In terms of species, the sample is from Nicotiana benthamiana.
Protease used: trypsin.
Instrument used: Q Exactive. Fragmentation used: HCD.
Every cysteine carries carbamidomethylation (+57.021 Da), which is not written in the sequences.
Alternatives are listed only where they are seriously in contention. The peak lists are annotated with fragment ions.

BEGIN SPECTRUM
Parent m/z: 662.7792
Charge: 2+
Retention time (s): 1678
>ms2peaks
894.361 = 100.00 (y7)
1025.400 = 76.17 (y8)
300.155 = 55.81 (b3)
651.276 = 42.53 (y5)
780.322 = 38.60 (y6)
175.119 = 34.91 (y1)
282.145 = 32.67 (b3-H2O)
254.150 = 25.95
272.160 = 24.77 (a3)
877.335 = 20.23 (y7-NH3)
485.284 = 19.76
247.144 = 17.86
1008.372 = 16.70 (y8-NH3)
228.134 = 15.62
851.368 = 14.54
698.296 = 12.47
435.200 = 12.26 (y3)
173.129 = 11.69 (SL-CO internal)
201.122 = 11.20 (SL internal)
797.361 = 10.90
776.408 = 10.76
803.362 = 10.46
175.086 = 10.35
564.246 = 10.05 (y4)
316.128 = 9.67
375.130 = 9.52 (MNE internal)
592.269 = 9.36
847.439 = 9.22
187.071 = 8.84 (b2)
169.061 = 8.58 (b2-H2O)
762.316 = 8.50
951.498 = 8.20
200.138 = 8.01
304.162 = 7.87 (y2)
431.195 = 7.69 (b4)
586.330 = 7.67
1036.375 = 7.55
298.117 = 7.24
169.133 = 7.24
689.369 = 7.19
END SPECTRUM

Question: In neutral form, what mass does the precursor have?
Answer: The expression (m/z − 1.00728) × 2 evaluates to 1323.544 Da.

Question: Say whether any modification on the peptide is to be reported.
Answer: Yes, specifically acetylation on the N-terminus.

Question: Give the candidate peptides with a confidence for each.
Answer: [Acetyl]-GSLMNESEMER
How sure: near certain

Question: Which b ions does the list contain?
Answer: b2, b3 and b4.

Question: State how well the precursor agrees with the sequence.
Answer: Using the theoretical m/z of 662.7790, one obtains an error of +0.3 ppm.